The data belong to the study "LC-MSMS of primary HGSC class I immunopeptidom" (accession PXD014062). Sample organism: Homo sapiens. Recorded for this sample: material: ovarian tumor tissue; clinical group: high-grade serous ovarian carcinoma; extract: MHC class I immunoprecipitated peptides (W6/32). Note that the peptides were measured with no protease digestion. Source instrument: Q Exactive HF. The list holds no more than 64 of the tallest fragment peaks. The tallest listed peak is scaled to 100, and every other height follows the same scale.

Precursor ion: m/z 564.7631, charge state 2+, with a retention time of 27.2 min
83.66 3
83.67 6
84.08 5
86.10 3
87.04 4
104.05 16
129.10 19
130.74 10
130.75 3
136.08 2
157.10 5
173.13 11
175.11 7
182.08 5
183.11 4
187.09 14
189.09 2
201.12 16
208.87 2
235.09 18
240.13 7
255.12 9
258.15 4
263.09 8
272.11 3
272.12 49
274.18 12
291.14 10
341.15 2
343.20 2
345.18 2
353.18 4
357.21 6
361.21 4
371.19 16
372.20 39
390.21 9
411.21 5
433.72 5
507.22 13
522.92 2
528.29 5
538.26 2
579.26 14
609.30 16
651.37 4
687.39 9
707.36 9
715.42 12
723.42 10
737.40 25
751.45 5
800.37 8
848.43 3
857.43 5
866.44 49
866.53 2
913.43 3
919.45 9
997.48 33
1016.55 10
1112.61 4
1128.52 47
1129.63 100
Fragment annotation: 866.44 y(7) | 1128.52 precursor | 997.48 y(8) | 737.40 y(6) | 235.09 a(2) | 104.05 imm. M | 609.30 y(5) | 263.09 b(2) | 84.08 imm. K-NH3 | 182.08 y(1) | 433.72 y(7)²⁺ | 848.43 y(7)-H2O | 538.26 y(4) | 136.08 imm. Y
Best candidate: MMEKAREAY, probability 99%
Elemental formula: C47H77N13O15S2 | Share of listed intensity explained: 31% | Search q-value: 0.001 | From protein: Pre-mRNA-processing factor 6 (PRPF6, O94906) | Neutral mass: 1127.512 Da | Residues whose order the peaks leave open: R6-A8